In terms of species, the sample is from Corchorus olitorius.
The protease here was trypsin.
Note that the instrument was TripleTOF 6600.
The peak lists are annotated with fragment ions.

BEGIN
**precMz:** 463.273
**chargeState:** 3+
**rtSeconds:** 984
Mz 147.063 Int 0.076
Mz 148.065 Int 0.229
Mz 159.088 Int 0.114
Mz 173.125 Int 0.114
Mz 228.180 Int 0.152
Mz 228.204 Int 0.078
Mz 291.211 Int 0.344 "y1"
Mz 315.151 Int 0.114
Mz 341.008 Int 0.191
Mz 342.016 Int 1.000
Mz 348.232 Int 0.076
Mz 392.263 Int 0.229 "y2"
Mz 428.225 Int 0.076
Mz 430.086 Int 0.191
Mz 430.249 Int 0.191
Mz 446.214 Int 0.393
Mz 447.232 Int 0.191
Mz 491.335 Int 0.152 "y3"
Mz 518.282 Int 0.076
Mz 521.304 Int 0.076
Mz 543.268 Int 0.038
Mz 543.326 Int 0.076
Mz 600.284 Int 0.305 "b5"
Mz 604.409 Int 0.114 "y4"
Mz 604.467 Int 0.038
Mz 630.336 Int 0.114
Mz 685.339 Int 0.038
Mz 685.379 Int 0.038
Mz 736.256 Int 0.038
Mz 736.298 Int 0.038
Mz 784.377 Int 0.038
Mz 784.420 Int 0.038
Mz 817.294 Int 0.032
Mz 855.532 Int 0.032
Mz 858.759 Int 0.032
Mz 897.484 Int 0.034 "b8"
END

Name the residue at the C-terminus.
Residue: lysine (K).

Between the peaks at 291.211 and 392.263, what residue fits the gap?
Observed 101.052, residue mass 101.048, matched to threonine (T).

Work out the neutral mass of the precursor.
Mass (neutral) 1386.797 Da, computed as (m/z − 1.00728) × 3.

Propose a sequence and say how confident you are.
[iTRAQ4plex]-GEDPGLALVTK[iTRAQ4plex]
Match confidence: 98%

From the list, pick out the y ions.
y1, y2, y3 and y4.

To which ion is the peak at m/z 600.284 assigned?
You are looking at b5 at m/z 600.284, which corresponds to the first 5 residues (GEDPG), charge 1+.